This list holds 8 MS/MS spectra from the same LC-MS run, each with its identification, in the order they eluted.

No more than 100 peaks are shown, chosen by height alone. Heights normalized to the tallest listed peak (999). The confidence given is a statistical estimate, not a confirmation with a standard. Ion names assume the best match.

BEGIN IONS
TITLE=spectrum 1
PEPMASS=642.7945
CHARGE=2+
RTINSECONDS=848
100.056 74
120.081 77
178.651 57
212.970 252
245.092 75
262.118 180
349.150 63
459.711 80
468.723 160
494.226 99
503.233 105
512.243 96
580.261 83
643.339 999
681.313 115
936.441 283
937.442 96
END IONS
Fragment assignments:
ion	m/z
y6	580.261
y7	681.313
y10	936.441
y10²⁺	468.723
y11²⁺	512.243
b2	262.118
b3	349.150
b5	503.233
y10-H2O²⁺	459.711
b2-NH3	245.092
immonium F	120.081
y10 13C	937.442
Match: FNSPGTTSSGSSR
Certainty: very likely
Alternative assignments: none in contention
Chemical formula: C51H81N17O22
Mass error: +0.2 ppm
Bonds covered: 5 of 12
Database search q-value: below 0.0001
Measured neutral mass: 1283.574 Da

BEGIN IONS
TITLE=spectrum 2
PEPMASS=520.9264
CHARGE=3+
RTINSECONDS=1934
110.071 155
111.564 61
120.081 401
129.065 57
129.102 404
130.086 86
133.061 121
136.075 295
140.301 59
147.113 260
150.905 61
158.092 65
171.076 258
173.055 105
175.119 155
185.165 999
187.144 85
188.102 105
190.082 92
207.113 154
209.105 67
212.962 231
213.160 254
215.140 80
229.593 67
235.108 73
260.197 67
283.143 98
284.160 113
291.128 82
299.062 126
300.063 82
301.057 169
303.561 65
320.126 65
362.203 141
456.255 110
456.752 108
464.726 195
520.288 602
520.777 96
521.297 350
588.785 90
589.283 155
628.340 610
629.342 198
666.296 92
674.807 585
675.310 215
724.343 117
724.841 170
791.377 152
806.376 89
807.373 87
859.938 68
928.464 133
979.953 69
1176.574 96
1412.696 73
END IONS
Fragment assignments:
ion	m/z
y1	147.113
y3	362.203
y7	791.377
y8²⁺	464.726
y10	1176.574
y10²⁺	588.785
y12²⁺	674.807
y13²⁺	724.343
b2	213.160
y1-H2O	129.102
y1-NH3	130.086
y12-NH3²⁺	666.296
a2	185.165
internal-GD	173.055
internal-GDF	320.126
immonium H	110.071
immonium F	120.081
y12²⁺ 13C	675.310
y13²⁺ 13C	724.841
Match: LVGDFTHDQSVSQK
Certainty: near certain
Alternative assignments: none in contention
Chemical formula: C67H105N19O24
Mass error: -0.4 ppm
Bonds covered: 7 of 13
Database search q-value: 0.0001
Measured neutral mass: 1559.757 Da

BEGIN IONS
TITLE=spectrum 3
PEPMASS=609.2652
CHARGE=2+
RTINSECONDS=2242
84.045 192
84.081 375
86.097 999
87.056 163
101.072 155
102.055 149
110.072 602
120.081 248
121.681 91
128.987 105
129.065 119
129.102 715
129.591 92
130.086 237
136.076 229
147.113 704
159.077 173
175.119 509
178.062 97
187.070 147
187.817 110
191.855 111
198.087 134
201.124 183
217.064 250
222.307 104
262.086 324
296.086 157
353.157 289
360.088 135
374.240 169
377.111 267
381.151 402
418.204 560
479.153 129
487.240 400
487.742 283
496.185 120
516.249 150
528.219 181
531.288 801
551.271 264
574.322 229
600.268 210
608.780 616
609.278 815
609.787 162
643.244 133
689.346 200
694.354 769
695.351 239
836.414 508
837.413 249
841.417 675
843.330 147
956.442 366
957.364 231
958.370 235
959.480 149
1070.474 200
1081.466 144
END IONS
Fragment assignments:
ion	m/z
y1	175.119
y3	418.204
y4	531.288
y5	694.354
y6	841.417
y7	956.442
b2	262.086
b3	377.111
b2-CH4SO	198.087
b3-NH3	360.088
immonium Q-NH3	84.045
immonium L/I	86.097
immonium N	87.056
immonium Q	101.072
immonium F	120.081
immonium Y	136.076
Match: M[Oxidation]NDFYIQDR
Certainty: near certain
Alternative assignments: none in contention
Chemical formula: C52H76N14O18S
Mass error: -2.0 ppm
Bonds covered: 6 of 8
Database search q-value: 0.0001
Measured neutral mass: 1216.516 Da

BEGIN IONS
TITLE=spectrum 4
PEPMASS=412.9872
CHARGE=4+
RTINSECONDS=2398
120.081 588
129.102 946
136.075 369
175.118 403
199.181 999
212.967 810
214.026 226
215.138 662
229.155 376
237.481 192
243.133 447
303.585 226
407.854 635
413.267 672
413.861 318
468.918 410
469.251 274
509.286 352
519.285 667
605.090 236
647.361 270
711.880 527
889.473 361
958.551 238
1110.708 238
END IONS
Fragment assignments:
ion	m/z
y1	175.118
y4	519.285
y8	889.473
y11²⁺	647.361
y12²⁺	711.880
b9²⁺	509.286
a2	199.181
immonium Y	136.075
Match: LIELYKEAGISKER
Certainty: very likely
Alternative assignments: none in contention
Chemical formula: C74H125N19O23
Mass error: +0.1 ppm
Bonds covered: 6 of 13
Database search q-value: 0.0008
Measured neutral mass: 1647.920 Da

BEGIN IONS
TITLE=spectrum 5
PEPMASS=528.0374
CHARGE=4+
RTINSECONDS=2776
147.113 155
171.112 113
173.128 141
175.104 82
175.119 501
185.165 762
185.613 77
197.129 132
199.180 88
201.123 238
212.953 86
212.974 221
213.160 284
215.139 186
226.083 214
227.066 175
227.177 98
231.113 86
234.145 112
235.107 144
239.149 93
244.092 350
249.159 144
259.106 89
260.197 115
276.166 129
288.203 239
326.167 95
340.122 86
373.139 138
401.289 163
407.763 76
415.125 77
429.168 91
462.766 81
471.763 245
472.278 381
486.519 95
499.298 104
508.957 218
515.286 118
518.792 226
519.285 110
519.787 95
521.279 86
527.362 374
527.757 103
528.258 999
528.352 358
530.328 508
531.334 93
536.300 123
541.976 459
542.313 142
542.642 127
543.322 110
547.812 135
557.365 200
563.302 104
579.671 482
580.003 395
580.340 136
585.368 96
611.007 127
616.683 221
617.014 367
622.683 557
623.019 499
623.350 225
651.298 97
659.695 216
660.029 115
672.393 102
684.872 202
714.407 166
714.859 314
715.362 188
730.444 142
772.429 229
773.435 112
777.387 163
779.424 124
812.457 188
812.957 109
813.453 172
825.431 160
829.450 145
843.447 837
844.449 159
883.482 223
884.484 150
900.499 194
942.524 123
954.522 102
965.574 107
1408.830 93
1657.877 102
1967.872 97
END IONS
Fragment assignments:
ion	m/z
y1	175.119
y2	288.203
y3	401.289
y4	530.328
y6	772.429
y8²⁺	515.286
y11²⁺	684.872
y12³⁺	508.957
y13²⁺	812.457
y13³⁺	541.976
y14³⁺	579.671
y15³⁺	622.683
b2	244.092
b3	373.139
b2-H2O	226.083
b2-NH3	227.066
y4 13C	531.334
y13³⁺ 13C	542.313
y13³⁺ 13C2	542.642
y14³⁺ 13C	580.003
y14³⁺ 13C2	580.340
y15³⁺ 13C	623.019
y15³⁺ 13C2	623.350
y6 13C	773.435
y13²⁺ 13C	812.957
y13²⁺ 13C2	813.453
Match: DQEIVRPLEKENQELLR
Certainty: near certain
Alternative assignments: none in contention
Chemical formula: C90H153N27O31
Mass error: -1.0 ppm
Bonds covered: 11 of 16
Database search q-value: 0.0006
Measured neutral mass: 2108.120 Da

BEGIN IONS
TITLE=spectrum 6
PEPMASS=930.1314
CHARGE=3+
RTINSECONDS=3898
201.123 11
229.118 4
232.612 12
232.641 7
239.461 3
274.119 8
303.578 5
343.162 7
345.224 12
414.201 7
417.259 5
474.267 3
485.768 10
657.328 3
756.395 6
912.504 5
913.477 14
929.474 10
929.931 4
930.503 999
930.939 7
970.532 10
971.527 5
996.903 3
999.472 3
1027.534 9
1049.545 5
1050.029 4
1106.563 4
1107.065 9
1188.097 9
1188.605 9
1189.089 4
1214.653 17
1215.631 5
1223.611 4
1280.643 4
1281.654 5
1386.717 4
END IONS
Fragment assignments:
ion	m/z
y3	417.259
y8	970.532
y8²⁺	485.768
y10	1214.653
y18²⁺	1049.545
y19²⁺	1106.563
y20²⁺	1188.097
y21²⁺	1223.611
y22²⁺	1280.643
b2	229.118
b3	343.162
b4	414.201
a2	201.123
y8 13C	971.527
y19²⁺ 13C	1107.065
y20²⁺ 13C	1188.605
Match: DINAYNGEEPTEKLPFPIIDDKNR
Certainty: very likely
Alternative assignments: none in contention
Chemical formula: C123H190N32O42
Mass error: +0.3 ppm
Bonds covered: 8 of 23
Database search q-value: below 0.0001
Measured neutral mass: 2787.372 Da

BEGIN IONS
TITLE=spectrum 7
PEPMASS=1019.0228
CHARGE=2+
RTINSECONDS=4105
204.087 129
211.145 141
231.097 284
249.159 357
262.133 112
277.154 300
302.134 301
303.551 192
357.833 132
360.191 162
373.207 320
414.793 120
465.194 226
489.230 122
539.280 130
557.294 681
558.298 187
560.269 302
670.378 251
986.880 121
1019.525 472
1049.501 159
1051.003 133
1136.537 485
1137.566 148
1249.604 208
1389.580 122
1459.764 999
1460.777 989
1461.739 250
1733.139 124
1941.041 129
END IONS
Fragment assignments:
ion	m/z
y3	373.207
y5	557.294
y6	670.378
y9	1049.501
y10	1136.537
y11	1249.604
y13	1459.764
b2	277.154
y5-H2O	539.280
b3-H2O	360.191
b4-H2O	489.230
b5-H2O	560.269
a2	249.159
internal-PL	211.145
internal-TE	231.097
internal-TEA	302.134
internal-YTEA	465.194
y5 13C	558.298
y13 13C	1460.777
Match: LYTEAPLLSESYLPSPEK
Certainty: very likely
Alternative assignments: none in contention
Chemical formula: C94H145N19O31
Mass error: -2.1 ppm
Bonds covered: 8 of 17
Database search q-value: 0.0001
Measured neutral mass: 2036.031 Da

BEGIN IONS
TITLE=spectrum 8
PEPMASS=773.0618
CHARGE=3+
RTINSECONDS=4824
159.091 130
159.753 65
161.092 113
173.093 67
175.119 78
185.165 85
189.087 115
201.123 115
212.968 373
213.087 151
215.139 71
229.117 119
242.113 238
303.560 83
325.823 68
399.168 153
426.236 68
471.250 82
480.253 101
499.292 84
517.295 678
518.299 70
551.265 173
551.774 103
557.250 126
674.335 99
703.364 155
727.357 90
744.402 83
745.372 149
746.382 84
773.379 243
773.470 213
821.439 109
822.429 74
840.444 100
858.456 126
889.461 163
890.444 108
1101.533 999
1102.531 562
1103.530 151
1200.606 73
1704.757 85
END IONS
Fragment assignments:
ion	m/z
y5	517.295
y6	703.364
y7	889.461
y9	1101.533
y9²⁺	551.265
y10	1200.606
y15²⁺	822.429
b2	189.087
b7	674.335
b8	745.372
b9	858.456
y5-H2O	499.292
b6-H2O	557.250
b8-H2O	727.357
b9-H2O	840.444
a2	161.092
internal-TA	173.093
internal-PD	213.087
internal-LT	215.139
internal-PDW	399.168
immonium W	159.091
y5 13C	518.299
b8 13C	746.382
y9 13C	1102.531
y9 13C2	1103.530
Match: TSESGLVALTASVPDWWPTATK
Certainty: very likely
Alternative assignments: none in contention
Chemical formula: C105H161N25O34
Mass error: -0.1 ppm
Bonds covered: 9 of 21
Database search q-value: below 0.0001
Measured neutral mass: 2316.164 Da

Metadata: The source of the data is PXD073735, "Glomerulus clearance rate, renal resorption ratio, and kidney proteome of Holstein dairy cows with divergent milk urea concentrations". Species sampled: Bos taurus. The study asks why Holstein dairy cows with high milk urea concentrations have lower renal clearance of urea, uric acid and creatinine. It compares renal clearance and the kidney cortex and medulla proteome of 9 high-milk-urea cows with 9 low-milk-urea cows kept on the same diet. Recorded for this sample: strain: German Holstein; material: kidney cortex and medulla; medium: total mixed ration, 15% crude protein. The digest was prepared with trypsin. Data were collected on Q Exactive HF.